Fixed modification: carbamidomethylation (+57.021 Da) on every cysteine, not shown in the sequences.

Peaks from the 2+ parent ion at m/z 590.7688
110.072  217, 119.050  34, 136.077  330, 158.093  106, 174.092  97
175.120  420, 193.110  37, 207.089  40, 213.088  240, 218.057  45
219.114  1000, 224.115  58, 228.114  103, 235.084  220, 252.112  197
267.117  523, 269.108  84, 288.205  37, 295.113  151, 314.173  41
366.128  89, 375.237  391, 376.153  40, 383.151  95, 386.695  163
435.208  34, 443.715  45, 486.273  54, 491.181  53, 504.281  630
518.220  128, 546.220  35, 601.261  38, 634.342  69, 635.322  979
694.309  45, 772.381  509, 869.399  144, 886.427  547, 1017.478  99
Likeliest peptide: YMNHMQ[+0.9840]SLR
ID confidence: 99%
Chemical formula: C49H77N15O15S2; Intensity explained: 72%; Bonds covered: 7 of 8; From protein: E3 ubiquitin-protein ligase ARIH1 (ARIH1, Q9Y4X5); Taxon: Homo sapiens; Neutral mass: 1179.523 Da; Order not fixed by the main ion series: Y1-M2
Fragment matches: 110.072 (Imm-H) | 136.077 (Imm-Y) | 158.093 (y1-NH3+) | 175.120 (y1+) | 224.115 (int. NH-CO) | 252.112 (int. NH) | 267.117 (a2+) | 269.108 (int. HM) | 288.205 (y2+) | 295.113 (b2+) | 375.237 (y3+) | 383.151 (int. MNH) | 386.695 (y6++) | 443.715 (y7++) | 486.273 (y4-H2O+) | 504.281 (y4+) | 518.220 (a4+) | 546.220 (b4+) | 635.322 (y5+) | 772.381 (y6+) | 869.399 (y7-NH3+) | 886.427 (y7+)

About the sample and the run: Biological source: Homo sapiens. Proteolysis: trypsin. Precursor fragmentation: HCD.